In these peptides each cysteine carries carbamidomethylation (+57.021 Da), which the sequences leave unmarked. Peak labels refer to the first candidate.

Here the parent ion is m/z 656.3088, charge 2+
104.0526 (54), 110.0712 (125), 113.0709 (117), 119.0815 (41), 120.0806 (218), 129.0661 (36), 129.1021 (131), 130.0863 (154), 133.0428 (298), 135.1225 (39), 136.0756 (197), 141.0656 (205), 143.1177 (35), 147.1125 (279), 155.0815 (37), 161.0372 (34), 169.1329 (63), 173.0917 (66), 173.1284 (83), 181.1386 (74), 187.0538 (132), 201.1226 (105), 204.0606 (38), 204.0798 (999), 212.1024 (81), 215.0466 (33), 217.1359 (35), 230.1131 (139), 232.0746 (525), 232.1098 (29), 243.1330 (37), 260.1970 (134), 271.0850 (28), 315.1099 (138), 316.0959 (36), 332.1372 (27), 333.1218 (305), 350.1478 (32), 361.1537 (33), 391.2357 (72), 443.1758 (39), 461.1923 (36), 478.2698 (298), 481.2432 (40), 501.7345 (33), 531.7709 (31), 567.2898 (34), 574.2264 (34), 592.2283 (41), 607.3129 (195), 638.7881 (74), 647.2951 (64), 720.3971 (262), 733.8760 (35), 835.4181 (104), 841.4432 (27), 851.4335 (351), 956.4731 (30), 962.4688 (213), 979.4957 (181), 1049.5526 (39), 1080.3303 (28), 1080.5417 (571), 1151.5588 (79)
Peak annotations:
ion	m/z
immonium M	104.0526
y1-H2O	129.1021
y1-NH3	130.0863
a1	133.0428
y1	147.1125
int(AT-H2O)	155.0815
int(AT)	173.0917
a2	204.0798
int(TQ-H2O)	212.1024
int(TQ)	230.1131
b2	232.0746
int(LE)	243.1330
y2	260.1970
b3-H2O	315.1099
b3	333.1218
int(TQM)	361.1537
y3	391.2357
b4-H2O	443.1758
y4	478.2698
y8-H2O++	481.2432
y9-H2O++	531.7709
y10-H2O++	567.2898
b5	592.2283
y5	607.3129
parent-H2O++	647.2951
y6	720.3971
y7	851.4335
y8-NH3	962.4688
y8	979.4957
y9	1080.5417
Candidates:
* CATQMLESMIK - very strong
Modified residues: only the fixed ones
Formula: C53H94N14O18S3
Theoretical neutral mass: 1310.6033 Da
Precursor mass error: -0.2 ppm
Taxon: Homo sapiens
Order taken from the database: C1-A2

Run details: Sample species: Homo sapiens. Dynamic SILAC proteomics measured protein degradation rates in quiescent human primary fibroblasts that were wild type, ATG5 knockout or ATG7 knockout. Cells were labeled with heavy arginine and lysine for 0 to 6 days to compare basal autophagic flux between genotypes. Sample conditions: strain: HCA2-hTert; material: primary fibroblasts; genotype: ATG7 knockout; treatment: heavy SILAC labeling (13C6 Arg, 13C6 Lys); time: 6 days of labeling; medium: SILAC MEM with 15% dialyzed FBS; setting: confluent quiescent culture. How were the ions fragmented? By HCD.